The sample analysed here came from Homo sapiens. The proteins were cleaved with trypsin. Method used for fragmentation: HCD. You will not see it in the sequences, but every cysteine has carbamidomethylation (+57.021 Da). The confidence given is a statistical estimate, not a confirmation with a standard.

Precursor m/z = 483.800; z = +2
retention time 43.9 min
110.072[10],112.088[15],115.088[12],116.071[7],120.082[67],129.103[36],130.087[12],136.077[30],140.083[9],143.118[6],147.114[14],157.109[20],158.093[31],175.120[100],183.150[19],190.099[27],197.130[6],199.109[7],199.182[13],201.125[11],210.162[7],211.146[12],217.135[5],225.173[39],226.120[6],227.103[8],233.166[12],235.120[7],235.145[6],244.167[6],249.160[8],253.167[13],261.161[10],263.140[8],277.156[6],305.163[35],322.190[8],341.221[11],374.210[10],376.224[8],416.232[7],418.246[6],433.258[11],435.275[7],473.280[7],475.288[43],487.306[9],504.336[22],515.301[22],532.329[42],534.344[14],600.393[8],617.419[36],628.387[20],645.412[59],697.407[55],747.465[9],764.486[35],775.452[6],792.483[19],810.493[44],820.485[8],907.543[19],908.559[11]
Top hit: RLYVIFR
Certainty: confident
PTMs: none | Chemical formula: C47H75N13O9 | Calculated mass: 965.5811 Da | Bonds covered: 6 of 6 | From protein: NEDD4-like E3 ubiquitin-protein ligase WWP1 (WWP1, Q9H0M0) | Species: Homo sapiens | Precursor neutral mass: 965.585 Da | Order taken from the database: none
Peak assignments:
175.120 → y1
322.190 → y2
435.275 → y3
534.344 → y4
697.407 → y5
810.493 → y6
433.258 → b3
532.329 → b4
645.412 → b5
792.483 → b6
157.109 → y1-H2O
158.093 → y1-NH3
305.163 → y2-NH3
418.246 → y3-NH3
253.167 → b2-NH3
416.232 → b3-NH3
515.301 → b4-NH3
628.387 → b5-NH3
775.452 → b6-NH3
504.336 → a4
617.419 → a5
764.486 → a6
475.288 → p-NH3^2
233.166 → internal-IF-CO
235.145 → internal-YV-CO
249.160 → internal-LY-CO
261.161 → internal-IF
263.140 → internal-YV
277.156 → internal-LY
376.224 → internal-LYV
112.088 → immonium R-NH3
120.082 → immonium F
136.077 → immonium Y